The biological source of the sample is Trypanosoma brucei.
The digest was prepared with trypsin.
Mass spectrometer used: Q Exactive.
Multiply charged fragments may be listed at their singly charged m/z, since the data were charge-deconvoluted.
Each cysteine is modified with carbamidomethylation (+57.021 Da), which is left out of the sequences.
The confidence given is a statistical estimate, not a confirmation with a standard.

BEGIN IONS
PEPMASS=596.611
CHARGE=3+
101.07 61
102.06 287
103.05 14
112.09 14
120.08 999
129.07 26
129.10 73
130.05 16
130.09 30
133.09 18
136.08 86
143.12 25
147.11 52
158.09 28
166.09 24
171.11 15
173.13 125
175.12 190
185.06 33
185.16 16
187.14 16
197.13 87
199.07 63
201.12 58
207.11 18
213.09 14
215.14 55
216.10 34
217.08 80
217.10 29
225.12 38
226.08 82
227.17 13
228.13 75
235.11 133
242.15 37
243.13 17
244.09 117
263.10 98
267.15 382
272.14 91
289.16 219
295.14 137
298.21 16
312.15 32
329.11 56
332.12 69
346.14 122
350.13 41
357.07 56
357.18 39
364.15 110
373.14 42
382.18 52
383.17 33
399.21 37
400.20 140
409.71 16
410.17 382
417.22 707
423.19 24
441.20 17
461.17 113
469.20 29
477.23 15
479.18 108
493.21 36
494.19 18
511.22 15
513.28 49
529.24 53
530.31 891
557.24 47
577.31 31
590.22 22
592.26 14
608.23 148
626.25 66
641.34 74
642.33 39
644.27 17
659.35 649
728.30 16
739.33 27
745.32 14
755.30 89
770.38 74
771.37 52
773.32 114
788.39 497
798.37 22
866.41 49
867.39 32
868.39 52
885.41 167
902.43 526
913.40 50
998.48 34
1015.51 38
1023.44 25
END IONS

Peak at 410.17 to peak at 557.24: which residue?
The step is 147.07; phenylalanine (F) has residue mass 147.07 and matches it.

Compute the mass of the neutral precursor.
1786.811 Da [(m/z − 1.00728) × 3].

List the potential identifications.
FFDFSEINEEIQNR (99%)

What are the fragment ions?
101.07 (imm Q), 102.06 (imm E), 112.09 (imm R-NH3), 120.08 (imm F), 158.09 (y1-NH3), 175.12 (y1), 199.07 (int(SE-H2O)), 207.11 (int(FS-CO)), 215.14 (int(EI-CO)), 216.10 (int(NE-CO)), 217.08 (int(SE)), 217.10 (int(FS-H2O)), 225.12 (int(EI-H2O)), 226.08 (int(NE-H2O)), 228.13 (int(IN)), 235.11 (int(FS)), 242.15 (int(IQ)), 243.13 (int(EI)), 244.09 (int(NE)), 263.10 (int(FD)), 267.15 (a2), 272.14 (y2-NH3), 289.16 (y2), 295.14 (b2), 332.12 (int(DFS-H2O)), 346.14 (int(FSE-H2O)), 350.13 (int(DFS)), 357.18 (int(EIN)), 364.15 (int(FSE)), 373.14 (int(NEE)), 399.21 (y3-H2O), 400.20 (y3-NH3), 410.17 (b3), 417.22 (y3), 477.23 (int(FSEI)), 513.28 (y4-NH3), 529.24 (a4), 530.31 (y4), 557.24 (b4), 641.34 (y5-H2O), 644.27 (b5), 659.35 (y5), 745.32 (a6), 755.30 (b6-H2O), 770.38 (y6-H2O), 773.32 (b6), 788.39 (y6), 868.39 (b7-H2O), 885.41 (y7-NH3), 902.43 (y7), 998.48 (y8-NH3), 1015.51 (y8)

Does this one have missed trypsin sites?
Missed sites: 0.

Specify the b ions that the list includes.
b2, b3, b4, b5 and b6.

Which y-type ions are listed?
y1, y2, y3, y4, y5, y6, y7 and y8.

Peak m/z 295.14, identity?
The peak at m/z 295.14 is b2: the first 2 residues (FF), charge 1+.